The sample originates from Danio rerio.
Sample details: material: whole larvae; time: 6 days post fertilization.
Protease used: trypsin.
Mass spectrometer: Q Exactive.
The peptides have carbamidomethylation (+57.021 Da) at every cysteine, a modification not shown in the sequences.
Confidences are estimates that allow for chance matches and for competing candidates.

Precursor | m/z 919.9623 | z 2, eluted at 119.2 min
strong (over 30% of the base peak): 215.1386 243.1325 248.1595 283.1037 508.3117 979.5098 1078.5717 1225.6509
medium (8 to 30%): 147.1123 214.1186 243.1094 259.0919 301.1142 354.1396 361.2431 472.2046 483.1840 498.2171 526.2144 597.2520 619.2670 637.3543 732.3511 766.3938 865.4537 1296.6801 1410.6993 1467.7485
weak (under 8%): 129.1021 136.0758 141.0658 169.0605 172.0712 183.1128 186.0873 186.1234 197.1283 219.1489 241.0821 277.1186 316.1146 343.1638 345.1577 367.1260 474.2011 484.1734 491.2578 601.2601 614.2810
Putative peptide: LEEGNAFVNVEEFLTK, probability 99%
Modifications: none
Chemical formula: C83H127N19O28
Calculated monoisotopic mass: 1837.9098 Da
Mass error: +0.1 ppm
Share of listed intensity explained: 84%
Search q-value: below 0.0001
Protein's organism: Danio rerio
Precursor neutral mass: 1837.910 Da
Stretches of unproven order: L1-E2, G4-N5
Peak assignments:
y1+ 147.11
y2+ 248.16
y3+ 361.24
y4+ 508.31
y5+ 637.35
y6+ 766.39
y7+ 865.45
y8+ 979.51
y9+ 1078.57
y10+ 1225.65
y11+ 1296.68
y13+ 1467.75
b2+ 243.13
b6+ 614.28
y1-H2O+ 129.10
b5-NH3+ 526.21
b6-NH3+ 597.25
a2+ 215.14
int(GN) 172.07
int(NA) 186.09
int(VN-CO) 186.12
int(VN) 214.12
int(EE-H2O) 241.08
int(GNA) 243.11
int(EE) 259.09
int(EF) 277.12
int(EGN-H2O) 283.10
int(EGN) 301.11
int(EEG) 316.11
int(NVEE) 472.20